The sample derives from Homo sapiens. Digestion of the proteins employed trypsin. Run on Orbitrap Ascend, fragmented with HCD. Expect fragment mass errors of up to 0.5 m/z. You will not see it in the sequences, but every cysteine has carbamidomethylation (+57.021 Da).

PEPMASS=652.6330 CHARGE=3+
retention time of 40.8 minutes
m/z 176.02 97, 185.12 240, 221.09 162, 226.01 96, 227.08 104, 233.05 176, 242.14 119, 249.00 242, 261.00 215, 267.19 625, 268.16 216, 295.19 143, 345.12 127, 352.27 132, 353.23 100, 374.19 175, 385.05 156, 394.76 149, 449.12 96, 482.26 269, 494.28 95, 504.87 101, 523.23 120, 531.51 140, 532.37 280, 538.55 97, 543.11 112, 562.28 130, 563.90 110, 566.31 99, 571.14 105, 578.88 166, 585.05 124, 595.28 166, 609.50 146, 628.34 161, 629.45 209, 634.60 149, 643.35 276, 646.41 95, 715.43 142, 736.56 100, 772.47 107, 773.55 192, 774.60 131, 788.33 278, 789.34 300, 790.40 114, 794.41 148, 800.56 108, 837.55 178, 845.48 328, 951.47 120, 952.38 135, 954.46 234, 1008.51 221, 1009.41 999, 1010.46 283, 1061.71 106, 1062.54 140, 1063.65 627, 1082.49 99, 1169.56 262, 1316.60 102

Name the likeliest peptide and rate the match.
- EHPYLFSQCQAIHCR(+10), 0.99

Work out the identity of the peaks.
185.12 y1, 345.12 y2, 482.26 y3, 595.28 y4, 794.41 y6, 954.46 y7, 1082.49 y8, 1169.56 y9, 1316.60 y10, 715.43 y11²⁺, 845.48 y13²⁺, 267.19 b2

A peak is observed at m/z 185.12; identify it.
The peak at m/z 185.12 is y1: the last residue (R), charge 1+.

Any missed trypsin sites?
No site was missed.